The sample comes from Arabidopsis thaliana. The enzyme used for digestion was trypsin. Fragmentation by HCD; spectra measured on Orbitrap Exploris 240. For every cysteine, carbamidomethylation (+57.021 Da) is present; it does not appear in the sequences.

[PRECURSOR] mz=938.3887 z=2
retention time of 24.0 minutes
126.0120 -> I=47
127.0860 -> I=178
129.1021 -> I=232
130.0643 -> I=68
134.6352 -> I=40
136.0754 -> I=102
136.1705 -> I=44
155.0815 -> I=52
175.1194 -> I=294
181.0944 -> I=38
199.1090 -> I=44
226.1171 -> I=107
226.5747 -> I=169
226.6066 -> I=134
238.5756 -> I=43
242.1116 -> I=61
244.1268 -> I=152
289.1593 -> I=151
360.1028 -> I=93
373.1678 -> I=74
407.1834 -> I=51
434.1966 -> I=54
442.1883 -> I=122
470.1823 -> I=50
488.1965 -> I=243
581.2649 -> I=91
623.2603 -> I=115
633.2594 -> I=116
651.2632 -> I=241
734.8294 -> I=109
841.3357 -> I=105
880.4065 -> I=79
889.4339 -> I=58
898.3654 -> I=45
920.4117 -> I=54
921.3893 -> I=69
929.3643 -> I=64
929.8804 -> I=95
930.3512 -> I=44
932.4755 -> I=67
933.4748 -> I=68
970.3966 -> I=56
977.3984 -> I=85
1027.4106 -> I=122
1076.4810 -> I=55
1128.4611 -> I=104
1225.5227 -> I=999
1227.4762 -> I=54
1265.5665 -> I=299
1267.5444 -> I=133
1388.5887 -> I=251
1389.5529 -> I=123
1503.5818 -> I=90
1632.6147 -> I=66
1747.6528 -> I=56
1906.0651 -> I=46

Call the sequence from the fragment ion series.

The precursor appears at m/z 938.3887 with charge 2+; its neutral mass is 1874.763 Da.

y-ion ladder, read starting at the C-terminus, from H2O plus a proton (19.018):
y1 175.1194: +156.1016 = R
y2 289.1593: +114.0399 = N
y4 581.2649: +292.1056 = a gap consistent with E + Y
y6 841.3357: +260.0708 = a gap consistent with E + M
y7 970.3966: +129.0609 = E
y8 1027.4106: +57.0140 = G
y9 1128.4611: +101.0505 = T
y10 1225.5227: +97.0616 = P
y11 1388.5887: +163.0660 = Y
Whole peptide (MH+) minus the last y ion: 487.18 = unidentified residues

From the N-terminus, the b series, with one proton (1.007) as its origin:
b2 244.1268: +243.1195 = a gap consistent with D + K, or G + W, or R + S
b3 373.1678: +129.0410 = E
b4 488.1965: +115.0287 = D
b5 651.2632: +163.0667 = Y

These steps get as far as <243.1195>EDYPTGE<260.0708><292.1056>NR, leaving the gaps open.

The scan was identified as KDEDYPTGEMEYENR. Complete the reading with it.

243.1195 Da is KD, whose residues add up to 243.122.
260.0708 Da is ME, whose residues add up to 260.083.
292.1056 Da is YE, whose residues add up to 292.106.
Whole peptide: calculated 1874.763 Da, measured 1874.763.

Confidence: 99%
Marked peaks: {"Imm-Y": 136.0754, "y1": 175.1194, "b2-H2O": 226.1171, "b2": 244.1268, "y2": 289.1593, "internal-DED": 360.1028, "b3": 373.1678, "b4-H2O": 470.1823, "b4": 488.1965, "y4": 581.2649, "a5": 623.2603, "b5-H2O": 633.2594, "b5": 651.2632, "y6": 841.3357, "precursor-NH3^2": 929.8804, "y7": 970.3966, "y8": 1027.4106, "y9": 1128.4611, "y10": 1225.5227, "y11": 1388.5887, "y12": 1503.5818, "y14": 1747.6528}